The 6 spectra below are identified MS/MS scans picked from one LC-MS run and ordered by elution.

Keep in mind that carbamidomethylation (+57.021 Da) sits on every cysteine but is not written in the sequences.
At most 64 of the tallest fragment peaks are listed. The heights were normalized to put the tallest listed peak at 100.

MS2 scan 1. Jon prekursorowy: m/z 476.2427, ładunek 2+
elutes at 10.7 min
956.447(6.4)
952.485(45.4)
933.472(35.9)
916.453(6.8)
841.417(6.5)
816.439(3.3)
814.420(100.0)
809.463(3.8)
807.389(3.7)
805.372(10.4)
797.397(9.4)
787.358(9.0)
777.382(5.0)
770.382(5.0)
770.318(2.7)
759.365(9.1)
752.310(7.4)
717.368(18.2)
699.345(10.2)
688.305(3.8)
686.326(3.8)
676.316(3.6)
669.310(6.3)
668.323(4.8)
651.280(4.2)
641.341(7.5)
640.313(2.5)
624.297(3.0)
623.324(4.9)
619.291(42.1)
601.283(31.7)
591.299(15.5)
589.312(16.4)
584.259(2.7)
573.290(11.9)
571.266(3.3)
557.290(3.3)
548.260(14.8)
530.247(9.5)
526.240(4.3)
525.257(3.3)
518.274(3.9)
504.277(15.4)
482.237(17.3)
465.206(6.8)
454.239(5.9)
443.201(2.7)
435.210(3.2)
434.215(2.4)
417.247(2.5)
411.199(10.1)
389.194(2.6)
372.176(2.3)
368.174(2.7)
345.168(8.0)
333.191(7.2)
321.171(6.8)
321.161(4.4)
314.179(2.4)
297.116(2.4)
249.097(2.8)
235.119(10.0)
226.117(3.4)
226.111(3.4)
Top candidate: HPQANAWK (0.99)
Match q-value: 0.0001
Source protein: Cysteine desulfhydrase/selenocysteine lyase (CCNA_02979, A0A0H3CDL2)
Protein positions: 347-354
Peak labels: {"226.117": "internal PQ", "235.119": "b2", "333.191": "y2", "345.168": "b3-H2O", "411.199": "internal PQAN", "434.215": "b4", "443.201": "internal ANAW", "482.237": "internal PQANA", "518.274": "y4", "530.247": "b5-H2O", "548.260": "b5", "589.312": "y5", "591.299": "a6", "601.283": "b6-H2O", "619.291": "b6", "717.368": "y6", "777.382": "a7", "787.358": "b7-H2O", "797.397": "y7-NH3", "805.372": "b7", "814.420": "y7"}

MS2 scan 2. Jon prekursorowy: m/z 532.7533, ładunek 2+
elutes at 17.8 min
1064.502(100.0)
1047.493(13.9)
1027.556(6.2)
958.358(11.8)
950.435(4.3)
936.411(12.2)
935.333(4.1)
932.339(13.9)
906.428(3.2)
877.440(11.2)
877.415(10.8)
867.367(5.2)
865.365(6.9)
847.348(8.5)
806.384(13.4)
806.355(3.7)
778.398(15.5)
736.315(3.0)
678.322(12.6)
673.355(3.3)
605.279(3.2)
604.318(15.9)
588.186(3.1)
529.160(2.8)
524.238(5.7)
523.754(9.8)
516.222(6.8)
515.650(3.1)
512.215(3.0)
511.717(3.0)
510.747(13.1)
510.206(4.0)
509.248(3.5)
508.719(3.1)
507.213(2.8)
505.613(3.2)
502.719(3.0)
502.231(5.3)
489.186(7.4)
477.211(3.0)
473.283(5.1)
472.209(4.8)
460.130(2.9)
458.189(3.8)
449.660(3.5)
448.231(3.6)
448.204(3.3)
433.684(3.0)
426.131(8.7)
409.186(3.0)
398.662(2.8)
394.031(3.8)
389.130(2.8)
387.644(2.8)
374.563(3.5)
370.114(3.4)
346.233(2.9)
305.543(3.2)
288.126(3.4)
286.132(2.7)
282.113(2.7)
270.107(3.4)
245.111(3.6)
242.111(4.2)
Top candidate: ASEVETLCR (0.90)
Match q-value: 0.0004
Source protein: Type I restriction-modification system specificity subunit (CCNA_00657, A0A0H3C7H7)
Protein positions: 139-147
Peak labels: {"270.107": "b3-H2O", "448.231": "y3", "516.222": "b5", "523.754": "p-H2O++", "524.238": "p-NH3++", "678.322": "y5", "906.428": "y7", "1064.502": "p"}

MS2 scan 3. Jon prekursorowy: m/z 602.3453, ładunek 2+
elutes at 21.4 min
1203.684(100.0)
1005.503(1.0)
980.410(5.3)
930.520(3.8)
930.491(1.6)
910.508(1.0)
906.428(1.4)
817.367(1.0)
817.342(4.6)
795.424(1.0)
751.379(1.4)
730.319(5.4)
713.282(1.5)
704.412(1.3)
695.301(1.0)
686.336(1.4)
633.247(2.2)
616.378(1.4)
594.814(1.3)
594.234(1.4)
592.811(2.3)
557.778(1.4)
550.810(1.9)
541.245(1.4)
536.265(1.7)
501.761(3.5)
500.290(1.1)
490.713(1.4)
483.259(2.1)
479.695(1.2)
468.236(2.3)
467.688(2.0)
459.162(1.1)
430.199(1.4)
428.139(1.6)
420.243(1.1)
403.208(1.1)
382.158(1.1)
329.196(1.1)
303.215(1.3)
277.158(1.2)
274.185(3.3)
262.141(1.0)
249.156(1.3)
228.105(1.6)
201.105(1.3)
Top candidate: LYVTARPEVR (0.90)
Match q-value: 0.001
Source protein: Cytidylate kinase (cmk, B8H6A7)
Protein positions: 129-138
Peak labels: {"249.156": "a2", "274.185": "y2", "277.158": "b2", "483.259": "y4-NH3", "500.290": "y4", "704.412": "b6", "910.508": "y8-NH3", "930.491": "b8", "1203.684": "p"}

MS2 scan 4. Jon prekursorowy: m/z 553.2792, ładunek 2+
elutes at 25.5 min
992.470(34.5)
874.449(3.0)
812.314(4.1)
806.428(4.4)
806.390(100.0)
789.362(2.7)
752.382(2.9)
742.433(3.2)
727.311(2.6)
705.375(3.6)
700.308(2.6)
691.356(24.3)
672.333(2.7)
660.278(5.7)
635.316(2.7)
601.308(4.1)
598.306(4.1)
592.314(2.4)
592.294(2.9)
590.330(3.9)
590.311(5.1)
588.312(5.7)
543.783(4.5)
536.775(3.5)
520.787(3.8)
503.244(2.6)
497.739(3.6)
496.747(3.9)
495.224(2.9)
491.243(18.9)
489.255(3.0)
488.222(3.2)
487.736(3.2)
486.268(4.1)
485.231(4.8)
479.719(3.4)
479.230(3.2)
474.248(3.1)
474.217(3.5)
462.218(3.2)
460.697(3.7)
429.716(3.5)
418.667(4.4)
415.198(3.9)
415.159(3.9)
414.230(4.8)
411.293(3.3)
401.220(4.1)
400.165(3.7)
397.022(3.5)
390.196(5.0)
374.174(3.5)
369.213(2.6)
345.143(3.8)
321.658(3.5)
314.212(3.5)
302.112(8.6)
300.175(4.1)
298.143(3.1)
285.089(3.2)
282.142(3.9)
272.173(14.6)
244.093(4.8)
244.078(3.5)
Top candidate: LWDTVTNEK (0.99)
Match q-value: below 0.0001
Source protein: Phosphoribosylaminoimidazole-succinocarboxamide synthase 1 (purC1, Q9A5F9)
Protein positions: 205-213
Peak labels: {"244.093": "internal NE", "272.173": "a2", "300.175": "b2", "302.112": "internal WD", "345.143": "internal TNE", "390.196": "y3", "415.198": "b3", "474.217": "y4-NH3", "487.736": "y8-H2O++", "488.222": "y8-NH3++", "491.243": "y4", "496.747": "y8++", "590.311": "y5", "691.356": "y6", "789.362": "y7-NH3", "806.390": "y7", "992.470": "y8"}

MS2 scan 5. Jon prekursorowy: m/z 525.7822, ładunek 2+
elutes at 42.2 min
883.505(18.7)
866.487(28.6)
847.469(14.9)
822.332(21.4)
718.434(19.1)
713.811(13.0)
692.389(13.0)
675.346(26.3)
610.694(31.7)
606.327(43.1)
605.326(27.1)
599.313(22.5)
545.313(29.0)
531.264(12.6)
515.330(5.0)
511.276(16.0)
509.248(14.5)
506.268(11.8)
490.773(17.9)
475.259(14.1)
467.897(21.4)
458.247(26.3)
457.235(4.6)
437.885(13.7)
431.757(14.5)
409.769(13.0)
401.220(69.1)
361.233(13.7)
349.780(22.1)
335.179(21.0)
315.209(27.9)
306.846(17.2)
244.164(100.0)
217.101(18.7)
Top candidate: ANFLVFDPK (0.98)
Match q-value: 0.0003
Source protein: NAD-dependent formate dehydrogenase alpha subunit (CCNA_01301, A0A0H3C930)
Protein positions: 623-631
Peak labels: {"244.164": "y2", "475.259": "internal LVFD", "506.268": "y4", "545.313": "b5", "605.326": "y5", "675.346": "b6-NH3", "692.389": "b6", "847.469": "y7-H2O"}

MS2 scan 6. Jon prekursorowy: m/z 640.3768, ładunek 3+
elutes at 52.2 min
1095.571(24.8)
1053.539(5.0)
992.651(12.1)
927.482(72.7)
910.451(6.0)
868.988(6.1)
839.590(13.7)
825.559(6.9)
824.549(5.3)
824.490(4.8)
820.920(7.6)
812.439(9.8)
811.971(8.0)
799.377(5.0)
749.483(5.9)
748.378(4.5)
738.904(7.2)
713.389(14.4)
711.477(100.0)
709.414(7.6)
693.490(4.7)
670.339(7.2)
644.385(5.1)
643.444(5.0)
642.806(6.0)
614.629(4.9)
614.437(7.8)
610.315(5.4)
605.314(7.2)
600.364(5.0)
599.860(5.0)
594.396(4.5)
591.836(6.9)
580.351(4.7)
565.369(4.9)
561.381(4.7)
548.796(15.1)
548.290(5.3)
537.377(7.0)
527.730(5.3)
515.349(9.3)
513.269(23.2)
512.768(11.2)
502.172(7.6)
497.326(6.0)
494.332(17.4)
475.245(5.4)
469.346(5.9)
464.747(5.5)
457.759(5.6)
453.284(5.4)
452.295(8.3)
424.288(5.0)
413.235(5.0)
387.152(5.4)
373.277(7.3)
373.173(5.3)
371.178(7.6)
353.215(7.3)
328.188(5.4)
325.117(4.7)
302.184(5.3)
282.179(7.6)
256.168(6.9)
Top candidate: KALLDGDVDPALPVAAILK (0.90)
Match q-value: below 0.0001
Source protein: 6-phosphogluconolactonase (pgl, Q9A6N1)
Protein positions: 202-220
Peak labels: {"282.179": "internal PAL", "373.277": "y3", "387.152": "internal DGDV", "512.768": "b10++", "515.349": "y5", "548.290": "b11++", "565.369": "internal PVAAIL", "580.351": "b6-H2O", "711.477": "y7", "713.389": "b7", "738.904": "y15-NH3++", "812.439": "b8", "824.549": "y8", "910.451": "b9-NH3", "927.482": "b9", "992.651": "y10", "1095.571": "b11"}

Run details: The analysed material came from Caulobacter vibrioides NA1000. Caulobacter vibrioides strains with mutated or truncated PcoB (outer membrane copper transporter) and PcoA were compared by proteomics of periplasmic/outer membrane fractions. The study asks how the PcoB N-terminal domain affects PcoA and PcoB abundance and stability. Sample conditions: strain: NA1000; medium: PYE. The proteins had been digested by trypsin. Instrument of acquisition: timsTOF Pro.